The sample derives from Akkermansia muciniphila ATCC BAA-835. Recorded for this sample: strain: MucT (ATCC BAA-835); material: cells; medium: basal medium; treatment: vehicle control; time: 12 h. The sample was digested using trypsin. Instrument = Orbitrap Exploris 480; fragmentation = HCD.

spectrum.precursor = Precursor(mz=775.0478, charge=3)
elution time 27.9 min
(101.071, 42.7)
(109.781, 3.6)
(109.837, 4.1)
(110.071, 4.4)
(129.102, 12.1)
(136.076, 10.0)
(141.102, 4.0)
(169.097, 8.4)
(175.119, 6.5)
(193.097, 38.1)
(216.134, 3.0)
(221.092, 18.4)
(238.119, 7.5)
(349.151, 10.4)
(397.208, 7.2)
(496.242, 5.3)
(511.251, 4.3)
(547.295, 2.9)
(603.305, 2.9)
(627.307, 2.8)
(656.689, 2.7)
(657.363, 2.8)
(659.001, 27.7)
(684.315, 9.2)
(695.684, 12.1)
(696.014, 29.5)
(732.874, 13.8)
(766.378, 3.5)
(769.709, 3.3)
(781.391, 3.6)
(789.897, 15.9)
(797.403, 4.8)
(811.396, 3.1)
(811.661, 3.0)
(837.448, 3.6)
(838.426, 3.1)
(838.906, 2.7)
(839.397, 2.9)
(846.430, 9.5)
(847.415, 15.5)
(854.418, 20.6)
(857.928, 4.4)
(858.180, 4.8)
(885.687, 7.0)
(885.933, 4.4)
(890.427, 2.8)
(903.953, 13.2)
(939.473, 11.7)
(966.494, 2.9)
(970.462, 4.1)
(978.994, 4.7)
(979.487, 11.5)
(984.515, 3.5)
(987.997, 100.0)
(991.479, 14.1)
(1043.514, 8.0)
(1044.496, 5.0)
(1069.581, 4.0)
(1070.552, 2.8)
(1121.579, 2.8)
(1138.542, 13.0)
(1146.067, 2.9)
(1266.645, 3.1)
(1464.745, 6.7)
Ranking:
#1 GYQPALDNPTKFHGLGSYCVR (near certain)
PTMs: none
Chemical formula: C104H155N29O30S
Precursor error: +0.0 ppm
Share of listed intensity explained: 73%
Bonds covered: 14 of 20
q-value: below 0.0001
Taxon: Akkermansia muciniphila
Stretches of unproven order: G1-Y2, P9-T10, G16-V20
Marked peaks: 987.997 (y18++); 101.071 (imm Q); 193.097 (a2+); 659.001 (y18+++); 854.418 (y8+); 221.092 (b2+); 789.897 (y14++); 847.415 (y15++); 991.479 (y9+); 732.874 (y13++); 903.953 (y16++); 1138.542 (y10+); 939.473 (y17++); 979.487 (y18-NH3++); 349.151 (b3+); 136.076 (imm Y); 684.315 (y6+); 169.097 (internal-PA); 1043.514 (y19-NH3++); 397.208 (internal-PALD); 1464.745 (y13+); 175.119 (y1+); 496.242 (y9++); 797.403 (y7+); 978.994 (y18-H2O++); 110.071 (imm H); 511.251 (internal-PALDN); 141.102 (internal-PA-CO); 781.391 (y14-NH3++); 1266.645 (y11+); 838.906 (y15-NH3++)